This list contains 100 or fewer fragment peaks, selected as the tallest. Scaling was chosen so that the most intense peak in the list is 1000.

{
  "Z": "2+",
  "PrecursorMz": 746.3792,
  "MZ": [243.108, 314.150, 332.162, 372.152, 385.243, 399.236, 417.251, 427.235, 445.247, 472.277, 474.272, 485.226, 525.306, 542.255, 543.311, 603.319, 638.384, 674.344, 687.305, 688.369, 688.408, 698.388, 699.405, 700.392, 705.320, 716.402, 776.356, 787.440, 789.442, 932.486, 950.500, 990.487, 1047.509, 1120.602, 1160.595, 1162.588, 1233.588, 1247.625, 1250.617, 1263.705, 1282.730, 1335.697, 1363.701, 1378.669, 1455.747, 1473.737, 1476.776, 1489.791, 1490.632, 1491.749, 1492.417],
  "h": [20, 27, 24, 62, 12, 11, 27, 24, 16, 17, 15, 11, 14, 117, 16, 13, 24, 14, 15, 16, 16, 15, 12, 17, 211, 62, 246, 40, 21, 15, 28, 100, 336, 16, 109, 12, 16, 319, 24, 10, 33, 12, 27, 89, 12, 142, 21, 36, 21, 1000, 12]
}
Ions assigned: 243.108 is y2 +SH, 372.152 is y3 +E, 542.255 is y5 +GI, 705.320 is y6 +Y, 776.356 is y7 +A, 990.487 is y8 +K(hib), 1047.509 is y9 +G, 1160.595 is y10 +L, 1247.625 is y11 +S, 1378.669 is y12 +M, 332.162 is b3 +LMS, 445.247 is b4 +L, 716.402 is b6 +GK(hib), 787.440 is b7 +A, 950.500 is b8 +Y, 1120.602 is b10 +GI, 687.305 is y6-H2O, 314.150 is b3-H2O, 427.235 is b4-H2O, 698.388 is b6-H2O, 932.486 is b8-H2O, 417.251 is a4, 688.408 is a6, 1491.749 is precursor, 385.243 is internal LGK(hib), 472.277 is internal SLGK(hib)
Rank 1: LMSLGK(hib)AYGIESH
Estimated confidence: strong
Mods: hydroxyisobutyrylation on K6; Calculated monoisotopic mass: 1490.7439 Da; Precursor mass error: -0.0 ppm; Explained intensity: 84%; Bonds covered: 10 of 12; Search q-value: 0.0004; Protein's organism: Mus musculus; Termini: one end was not made by the enzyme

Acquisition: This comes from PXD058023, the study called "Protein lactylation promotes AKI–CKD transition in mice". The sample derives from Mus musculus. Recorded for this sample: material: kidney. The digestion used trypsin. Spectra were acquired on timsTOF Pro. Fragments with a clear isotope pattern were recalculated as singly charged ions.